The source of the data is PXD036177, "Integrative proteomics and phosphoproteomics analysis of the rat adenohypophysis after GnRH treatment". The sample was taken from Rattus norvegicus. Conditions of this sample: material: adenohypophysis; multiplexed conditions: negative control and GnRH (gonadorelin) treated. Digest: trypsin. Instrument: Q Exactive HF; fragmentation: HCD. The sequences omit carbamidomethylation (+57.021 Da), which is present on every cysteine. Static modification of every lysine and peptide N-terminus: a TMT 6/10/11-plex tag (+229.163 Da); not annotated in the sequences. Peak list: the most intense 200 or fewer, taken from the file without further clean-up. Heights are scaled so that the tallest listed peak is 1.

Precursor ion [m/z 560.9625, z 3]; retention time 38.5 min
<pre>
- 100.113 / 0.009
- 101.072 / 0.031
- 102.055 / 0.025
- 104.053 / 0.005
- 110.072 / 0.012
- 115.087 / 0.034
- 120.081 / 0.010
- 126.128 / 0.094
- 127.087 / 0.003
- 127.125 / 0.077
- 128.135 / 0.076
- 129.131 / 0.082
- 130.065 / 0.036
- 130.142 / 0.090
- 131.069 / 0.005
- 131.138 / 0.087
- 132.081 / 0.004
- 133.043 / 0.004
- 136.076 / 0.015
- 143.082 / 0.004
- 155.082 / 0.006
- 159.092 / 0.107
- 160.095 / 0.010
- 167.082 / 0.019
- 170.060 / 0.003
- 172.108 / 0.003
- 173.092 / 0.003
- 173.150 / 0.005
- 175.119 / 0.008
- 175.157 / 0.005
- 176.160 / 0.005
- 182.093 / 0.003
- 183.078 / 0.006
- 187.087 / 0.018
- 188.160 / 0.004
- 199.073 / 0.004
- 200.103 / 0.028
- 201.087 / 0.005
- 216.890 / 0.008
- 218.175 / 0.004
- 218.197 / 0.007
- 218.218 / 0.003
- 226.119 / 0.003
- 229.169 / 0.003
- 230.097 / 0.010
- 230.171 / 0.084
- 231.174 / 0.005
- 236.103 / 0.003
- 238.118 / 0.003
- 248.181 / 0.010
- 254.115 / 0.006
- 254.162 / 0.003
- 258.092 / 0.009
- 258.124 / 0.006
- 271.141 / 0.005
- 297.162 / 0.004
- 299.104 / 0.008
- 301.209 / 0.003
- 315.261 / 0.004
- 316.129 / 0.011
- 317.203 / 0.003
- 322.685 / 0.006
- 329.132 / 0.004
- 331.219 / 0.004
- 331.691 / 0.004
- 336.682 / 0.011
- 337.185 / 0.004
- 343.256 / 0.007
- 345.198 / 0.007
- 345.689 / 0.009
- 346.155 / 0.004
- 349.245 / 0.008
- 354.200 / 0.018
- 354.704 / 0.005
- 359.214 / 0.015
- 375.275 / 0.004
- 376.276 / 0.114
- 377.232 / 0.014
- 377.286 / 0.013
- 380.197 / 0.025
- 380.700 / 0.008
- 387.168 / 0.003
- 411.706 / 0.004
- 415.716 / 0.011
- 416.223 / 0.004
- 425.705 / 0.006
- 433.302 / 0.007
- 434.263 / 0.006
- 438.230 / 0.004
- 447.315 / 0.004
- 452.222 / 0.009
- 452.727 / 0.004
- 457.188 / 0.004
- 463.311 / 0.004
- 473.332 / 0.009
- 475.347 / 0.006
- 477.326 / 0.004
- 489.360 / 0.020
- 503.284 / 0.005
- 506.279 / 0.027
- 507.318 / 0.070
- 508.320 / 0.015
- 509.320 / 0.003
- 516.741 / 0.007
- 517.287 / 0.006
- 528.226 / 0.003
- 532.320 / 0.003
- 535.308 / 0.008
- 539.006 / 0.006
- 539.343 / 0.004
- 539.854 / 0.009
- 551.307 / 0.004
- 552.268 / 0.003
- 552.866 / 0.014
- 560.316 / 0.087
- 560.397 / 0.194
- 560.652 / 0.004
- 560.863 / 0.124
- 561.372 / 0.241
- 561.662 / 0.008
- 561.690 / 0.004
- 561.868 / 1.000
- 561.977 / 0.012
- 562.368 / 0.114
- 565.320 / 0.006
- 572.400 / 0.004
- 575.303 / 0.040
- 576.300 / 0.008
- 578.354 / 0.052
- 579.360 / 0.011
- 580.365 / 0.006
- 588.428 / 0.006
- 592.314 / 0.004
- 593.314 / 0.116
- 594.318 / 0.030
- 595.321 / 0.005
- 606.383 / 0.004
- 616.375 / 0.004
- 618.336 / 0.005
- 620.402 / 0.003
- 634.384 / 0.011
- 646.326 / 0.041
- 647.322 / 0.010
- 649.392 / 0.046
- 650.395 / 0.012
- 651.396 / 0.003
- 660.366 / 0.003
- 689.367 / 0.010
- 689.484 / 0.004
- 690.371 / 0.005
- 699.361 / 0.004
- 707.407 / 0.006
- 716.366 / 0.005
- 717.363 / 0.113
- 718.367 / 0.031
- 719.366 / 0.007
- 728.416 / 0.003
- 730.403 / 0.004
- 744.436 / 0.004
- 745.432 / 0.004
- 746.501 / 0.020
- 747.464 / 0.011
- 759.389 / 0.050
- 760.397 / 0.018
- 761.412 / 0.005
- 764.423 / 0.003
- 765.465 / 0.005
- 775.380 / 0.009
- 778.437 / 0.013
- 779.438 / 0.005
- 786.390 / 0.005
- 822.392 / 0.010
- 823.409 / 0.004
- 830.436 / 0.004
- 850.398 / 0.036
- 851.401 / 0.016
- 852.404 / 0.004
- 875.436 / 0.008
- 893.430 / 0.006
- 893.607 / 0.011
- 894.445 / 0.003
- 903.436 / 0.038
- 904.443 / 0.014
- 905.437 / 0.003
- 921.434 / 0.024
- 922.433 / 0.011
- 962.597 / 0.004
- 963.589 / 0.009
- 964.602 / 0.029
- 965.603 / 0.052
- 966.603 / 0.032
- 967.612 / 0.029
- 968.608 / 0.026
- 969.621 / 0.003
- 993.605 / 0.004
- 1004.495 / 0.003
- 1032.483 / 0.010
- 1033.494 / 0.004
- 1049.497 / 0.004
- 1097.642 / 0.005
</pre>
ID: EGTEAWEAAMK [99%]
Elemental formula: C68[13C]8H119N15[15N]2O23S | Precursor error: +3.7 ppm | Intensity explained: 30% | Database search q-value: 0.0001
Fragment matches: 102.055 -> immonium E | 104.053 -> immonium M | 126.128 -> reporter ion | 127.125 -> reporter ion | 128.135 -> reporter ion | 129.131 -> reporter ion | 130.142 -> reporter ion | 131.138 -> reporter ion | 159.092 -> immonium W | 160.095 -> immonium W+i | 230.171 -> whole tag | 231.174 -> whole tag+i | 254.162 -> y2^2 | 331.219 -> a1 | 359.214 -> b1 | 376.276 -> y1 | 387.168 -> EAW internal | 507.318 -> y2 | 508.320 -> y2+i | 509.320 -> y2+2i | 517.287 -> b3 | 578.354 -> y3 | 579.360 -> y3+i | 580.365 -> y3+2i | 646.326 -> b4 | 649.392 -> y4 | 650.395 -> y4+i | 651.396 -> y4+2i | 689.367 -> a5 | 690.371 -> a5+i | 717.363 -> b5 | 718.367 -> b5+i | 719.366 -> b5+2i | 761.412 -> y5-17 | 778.437 -> y5 | 779.438 -> y5+i | 903.436 -> b6 | 904.443 -> b6+i | 1004.495 -> a7 | 1032.483 -> b7 | 1033.494 -> b7+i